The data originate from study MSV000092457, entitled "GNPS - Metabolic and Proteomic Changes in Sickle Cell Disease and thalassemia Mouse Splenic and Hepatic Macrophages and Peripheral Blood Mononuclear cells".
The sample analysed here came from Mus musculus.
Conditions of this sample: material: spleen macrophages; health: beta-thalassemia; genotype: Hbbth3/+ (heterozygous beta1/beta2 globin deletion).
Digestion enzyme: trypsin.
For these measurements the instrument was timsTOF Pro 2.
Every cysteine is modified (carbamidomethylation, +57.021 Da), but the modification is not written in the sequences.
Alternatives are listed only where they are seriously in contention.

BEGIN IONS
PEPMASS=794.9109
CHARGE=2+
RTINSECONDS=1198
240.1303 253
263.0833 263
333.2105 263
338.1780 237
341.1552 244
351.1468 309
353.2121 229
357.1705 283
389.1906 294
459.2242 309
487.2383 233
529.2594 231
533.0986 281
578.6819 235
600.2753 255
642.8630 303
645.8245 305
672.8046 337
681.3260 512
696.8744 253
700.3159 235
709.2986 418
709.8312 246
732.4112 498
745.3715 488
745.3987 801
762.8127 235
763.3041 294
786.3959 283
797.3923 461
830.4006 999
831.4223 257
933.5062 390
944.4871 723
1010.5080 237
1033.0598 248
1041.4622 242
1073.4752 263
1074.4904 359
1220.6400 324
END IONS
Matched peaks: [(681.33, "y11++"), (745.37, "y12++"), (672.80, "y11-NH3++"), (786.40, "parent-NH3++")]
Interpretation: VKWESLHQEFSAK (60%); else something unlisted (40%)
Neutral mass: 1587.807 Da